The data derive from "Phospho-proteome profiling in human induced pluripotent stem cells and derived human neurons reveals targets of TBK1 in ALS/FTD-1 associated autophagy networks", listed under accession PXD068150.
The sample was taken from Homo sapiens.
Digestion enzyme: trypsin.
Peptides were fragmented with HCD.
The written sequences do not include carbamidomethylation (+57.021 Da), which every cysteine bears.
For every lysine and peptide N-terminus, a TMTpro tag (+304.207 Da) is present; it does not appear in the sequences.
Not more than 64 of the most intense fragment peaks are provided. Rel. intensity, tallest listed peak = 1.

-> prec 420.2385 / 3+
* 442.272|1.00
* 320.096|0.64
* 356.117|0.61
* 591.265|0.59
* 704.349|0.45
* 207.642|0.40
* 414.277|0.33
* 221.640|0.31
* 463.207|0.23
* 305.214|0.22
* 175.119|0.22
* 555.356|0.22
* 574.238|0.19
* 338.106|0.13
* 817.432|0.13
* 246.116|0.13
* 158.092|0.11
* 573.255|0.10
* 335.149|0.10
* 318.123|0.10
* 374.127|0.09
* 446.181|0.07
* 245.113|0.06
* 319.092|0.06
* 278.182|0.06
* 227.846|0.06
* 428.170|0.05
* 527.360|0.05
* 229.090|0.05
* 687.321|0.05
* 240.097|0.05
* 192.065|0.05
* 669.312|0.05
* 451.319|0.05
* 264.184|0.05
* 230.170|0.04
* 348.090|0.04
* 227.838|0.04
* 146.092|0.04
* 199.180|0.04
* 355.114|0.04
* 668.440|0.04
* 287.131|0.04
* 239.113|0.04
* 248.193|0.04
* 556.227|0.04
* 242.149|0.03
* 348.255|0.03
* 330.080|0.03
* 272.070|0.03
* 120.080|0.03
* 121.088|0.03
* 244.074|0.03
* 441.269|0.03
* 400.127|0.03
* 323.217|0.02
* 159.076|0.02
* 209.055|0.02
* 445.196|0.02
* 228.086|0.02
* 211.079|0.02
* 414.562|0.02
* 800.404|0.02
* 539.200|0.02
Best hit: HLLQQCR
Probability: 0.99
Other contenders: none in contention
Modifications: only the fixed ones
Chemical formula: C47[13C]7H92N16[15N]2O14S
Theoretical neutral mass: 1257.6937 Da
Cleavages seen: 6 of 6
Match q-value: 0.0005
Protein's organism: Homo sapiens
Observed mass: 1257.694 Da
Residues the ladder does not order: none
Peaks accounted for:
158.092	y1-NH3
175.119	y1
221.640	b1^2
242.149	int. LQ
278.182	b2^2
305.214	tag ion
318.123	y2-NH3
335.149	y2
414.277	a1
414.562	p-NH3^3
442.272	b1
445.196	y3-H2O
446.181	y3-NH3
463.207	y3
527.360	a2
555.356	b2
573.255	y4-H2O
574.238	y4-NH3
591.265	y4
668.440	b3
687.321	y5-NH3
704.349	y5
800.404	y6-NH3
817.432	y6